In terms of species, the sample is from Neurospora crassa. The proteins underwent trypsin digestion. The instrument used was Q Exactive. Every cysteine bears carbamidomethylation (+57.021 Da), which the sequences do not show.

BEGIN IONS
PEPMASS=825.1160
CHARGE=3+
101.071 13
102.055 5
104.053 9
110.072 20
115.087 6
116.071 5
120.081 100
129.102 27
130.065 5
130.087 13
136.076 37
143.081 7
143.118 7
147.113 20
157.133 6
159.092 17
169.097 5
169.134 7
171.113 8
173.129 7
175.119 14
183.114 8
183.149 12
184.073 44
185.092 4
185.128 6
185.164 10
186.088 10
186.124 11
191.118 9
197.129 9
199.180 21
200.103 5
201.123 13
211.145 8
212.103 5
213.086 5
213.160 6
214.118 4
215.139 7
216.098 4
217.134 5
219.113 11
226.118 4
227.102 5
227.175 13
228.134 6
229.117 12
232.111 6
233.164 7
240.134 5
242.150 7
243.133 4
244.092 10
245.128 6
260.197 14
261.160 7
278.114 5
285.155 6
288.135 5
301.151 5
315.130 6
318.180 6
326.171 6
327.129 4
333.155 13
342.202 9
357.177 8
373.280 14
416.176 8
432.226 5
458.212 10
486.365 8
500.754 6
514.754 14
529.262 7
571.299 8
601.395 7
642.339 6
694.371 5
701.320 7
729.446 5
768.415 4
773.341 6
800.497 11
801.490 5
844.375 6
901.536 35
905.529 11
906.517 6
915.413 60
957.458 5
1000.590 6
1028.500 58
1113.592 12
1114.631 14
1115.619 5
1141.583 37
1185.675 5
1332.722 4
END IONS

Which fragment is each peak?
147.11 y1 | 260.20 y2 | 373.28 y3 | 486.37 y4 | 601.40 y5 | 729.45 y6 | 800.50 y7 | 901.54 y8 | 1185.68 y11 | 143.08 b2 | 200.10 b3 | 315.13 b4 | 701.32 b7 | 915.41 b9 | 458.21 b9++ | 1028.50 b10 | 514.75 b10++ | 1141.58 b11 | 571.30 b11++ | 129.10 y1-H2O | 130.09 y1-NH3 | 115.09 a2 | 1113.59 a11 | 173.13 int. VT-CO | 183.11 int. VT-H2O | 186.09 int. AN | 186.12 int. NV-CO | 191.12 int. FA-CO | 199.18 int. LI-CO | 201.12 int. VT | 214.12 int. NV | 216.10 int. QD-CO | 219.11 int. FA | 227.18 int. LI | 229.12 int. EV | 233.16 int. IF-CO | 244.09 int. QD | 261.16 int. IF | 285.16 int. ANV | 301.15 int. TAQ | 333.16 int. FAN | 342.20 int. DLI | 357.18 int. QDI | 416.18 int. TAQD | 432.23 int. FANV | 101.07 immonium Q | 102.06 immonium E | 120.08 immonium F

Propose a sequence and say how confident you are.
AAGDRTEVDLIFANVTAQDILLK
P(correct): 99%

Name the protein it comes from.
NADH-cytochrome b5 reductase 1 (cbr1, Q7RXL1), residues 200 to 222.